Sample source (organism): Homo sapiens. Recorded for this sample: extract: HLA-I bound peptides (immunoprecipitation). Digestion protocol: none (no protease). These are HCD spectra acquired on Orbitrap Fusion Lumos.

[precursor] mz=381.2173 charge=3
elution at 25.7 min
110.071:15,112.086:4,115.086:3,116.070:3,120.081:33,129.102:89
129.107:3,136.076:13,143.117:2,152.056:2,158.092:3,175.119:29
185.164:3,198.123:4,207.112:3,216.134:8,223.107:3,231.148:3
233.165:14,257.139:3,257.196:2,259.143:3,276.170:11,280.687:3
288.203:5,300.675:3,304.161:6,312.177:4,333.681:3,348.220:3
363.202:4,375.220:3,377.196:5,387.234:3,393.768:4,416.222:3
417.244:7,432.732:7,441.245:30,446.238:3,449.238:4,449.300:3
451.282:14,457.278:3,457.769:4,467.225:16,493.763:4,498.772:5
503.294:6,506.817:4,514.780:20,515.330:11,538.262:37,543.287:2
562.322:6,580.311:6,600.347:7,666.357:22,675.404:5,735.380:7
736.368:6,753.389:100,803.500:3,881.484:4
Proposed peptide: LFKSKAYER (99%)
Mods: none; Theoretical neutral mass: 1140.6291 Da; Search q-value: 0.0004; From protein: Protein Red (IK, Q13123); Residues: 220-228; Species: Homo sapiens
Annotated peaks:
110.071:15 [unassigned],112.086:4 [R-NH3 immonium],115.086:3 [unassigned],116.070:3 [unassigned],120.081:33 [F immonium],129.102:89 [unassigned]
129.107:3 [unassigned],136.076:13 [Y immonium],143.117:2 [unassigned],152.056:2 [unassigned],158.092:3 [y1-NH3],175.119:29 [y1]
185.164:3 [unassigned],198.123:4 [int(KS-H2O)],207.112:3 [unassigned],216.134:8 [int(KS)],223.107:3 [unassigned],231.148:3 [unassigned]
233.165:14 [a2],257.139:3 [unassigned],257.196:2 [unassigned],259.143:3 [unassigned],276.170:11 [int(FK)],280.687:3 [unassigned]
288.203:5 [unassigned],300.675:3 [unassigned],304.161:6 [y2],312.177:4 [unassigned],333.681:3 [y5^2],348.220:3 [unassigned]
363.202:4 [int(FKS)],375.220:3 [unassigned],377.196:5 [y6^2],387.234:3 [unassigned],393.768:4 [unassigned],416.222:3 [unassigned]
417.244:7 [unassigned],432.732:7 [y7-NH3^2],441.245:30 [y7^2],446.238:3 [unassigned],449.238:4 [unassigned],449.300:3 [unassigned]
451.282:14 [unassigned],457.278:3 [unassigned],457.769:4 [unassigned],467.225:16 [y3],493.763:4 [unassigned],498.772:5 [unassigned]
503.294:6 [unassigned],506.817:4 [unassigned],514.780:20 [y8^2],515.330:11 [unassigned],538.262:37 [y4],543.287:2 [unassigned]
562.322:6 [unassigned],580.311:6 [unassigned],600.347:7 [unassigned],666.357:22 [y5],675.404:5 [unassigned],735.380:7 [y6-H2O]
736.368:6 [y6-NH3],753.389:100 [y6],803.500:3 [unassigned],881.484:4 [y7]